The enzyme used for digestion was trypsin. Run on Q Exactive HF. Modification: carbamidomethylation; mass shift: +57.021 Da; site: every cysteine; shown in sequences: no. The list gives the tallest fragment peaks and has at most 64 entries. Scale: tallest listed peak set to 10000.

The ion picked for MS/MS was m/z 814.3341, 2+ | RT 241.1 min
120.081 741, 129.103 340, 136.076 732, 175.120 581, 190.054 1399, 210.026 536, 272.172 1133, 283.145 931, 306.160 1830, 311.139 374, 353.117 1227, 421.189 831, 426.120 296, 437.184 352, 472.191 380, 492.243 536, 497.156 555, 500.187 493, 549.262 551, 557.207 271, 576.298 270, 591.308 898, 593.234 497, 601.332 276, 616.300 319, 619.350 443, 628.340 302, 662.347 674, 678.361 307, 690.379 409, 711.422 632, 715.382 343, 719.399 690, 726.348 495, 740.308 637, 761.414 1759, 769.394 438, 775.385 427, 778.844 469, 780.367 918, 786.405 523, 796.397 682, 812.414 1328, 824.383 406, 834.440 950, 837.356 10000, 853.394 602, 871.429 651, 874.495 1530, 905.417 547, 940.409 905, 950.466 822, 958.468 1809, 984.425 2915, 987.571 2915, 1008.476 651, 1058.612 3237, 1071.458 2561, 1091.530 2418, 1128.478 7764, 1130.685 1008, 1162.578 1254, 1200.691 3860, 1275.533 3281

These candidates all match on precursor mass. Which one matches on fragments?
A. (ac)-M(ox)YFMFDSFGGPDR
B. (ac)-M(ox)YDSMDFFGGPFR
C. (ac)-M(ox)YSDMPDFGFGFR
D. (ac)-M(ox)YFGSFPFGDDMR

(ac)-M(ox)YFGSFPFGDDMR, labeled D.

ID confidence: 99%
Assignments: Imm-F (120.081) | Imm-Y (136.076) | y1 (175.120) | b1 (190.054) | YF-CO internal (283.145) | y2 (306.160) | YF internal (311.139) | b2 (353.117) | y3 (421.189) | a3 (472.191) | b3 (500.187) | b4 (557.207) | y5 (593.234) | y6 (740.308) | y7 (837.356) | y8 (984.425) | y9 (1071.458) | y10 (1128.478)